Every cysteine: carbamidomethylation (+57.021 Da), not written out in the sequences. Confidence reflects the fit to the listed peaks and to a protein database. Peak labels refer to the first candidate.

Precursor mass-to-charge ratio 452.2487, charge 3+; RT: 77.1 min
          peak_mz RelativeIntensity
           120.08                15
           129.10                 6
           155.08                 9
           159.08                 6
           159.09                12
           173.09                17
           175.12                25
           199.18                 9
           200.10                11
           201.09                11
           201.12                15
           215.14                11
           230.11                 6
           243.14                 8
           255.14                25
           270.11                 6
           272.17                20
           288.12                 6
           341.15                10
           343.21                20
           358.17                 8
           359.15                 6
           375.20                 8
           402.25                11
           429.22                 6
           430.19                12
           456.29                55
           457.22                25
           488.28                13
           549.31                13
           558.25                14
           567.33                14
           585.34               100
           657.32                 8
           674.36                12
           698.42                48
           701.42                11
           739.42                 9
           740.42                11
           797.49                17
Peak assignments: 175.12: y1 | 272.17: y2 | 343.21: y3 | 456.29: y4 | 585.34: y5 | 698.42: y6 | 797.49: y7 | 201.09: b2 | 288.12: b3 | 359.15: b4 | 430.19: b5 | 558.25: b6 | 657.32: b7 | 255.14: y2-NH3 | 567.33: y5-H2O | 270.11: b3-H2O | 341.15: b4-H2O | 173.09: a2 | 159.08: internal SA | 200.10: internal AQ | 215.14: internal IE-CO | 230.11: internal SAA | 243.14: internal IE | 358.17: internal SAAQ
Assignment: AESAAQVIELAPR
Assignment confidence: secure
Modified residues: none | Elemental formula: C58H99N17O20 | Calculated mass: 1353.7252 Da | Mass error: -0.7 ppm | Cleavages seen: 11 of 12 | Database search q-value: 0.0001 | Source protein: Citrate lyase subunit beta-like protein (citE, P9WPE1) | Organism: Mycobacterium tuberculosis | Precursor neutral mass: 1353.724 Da | Stretches of unproven order: A1-E2

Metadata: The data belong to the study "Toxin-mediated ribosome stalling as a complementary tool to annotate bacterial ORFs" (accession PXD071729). This sample is of Mycobacterium tuberculosis H37Rv origin. The proteins were cleaved with trypsin. These spectra were measured on Orbitrap Eclipse.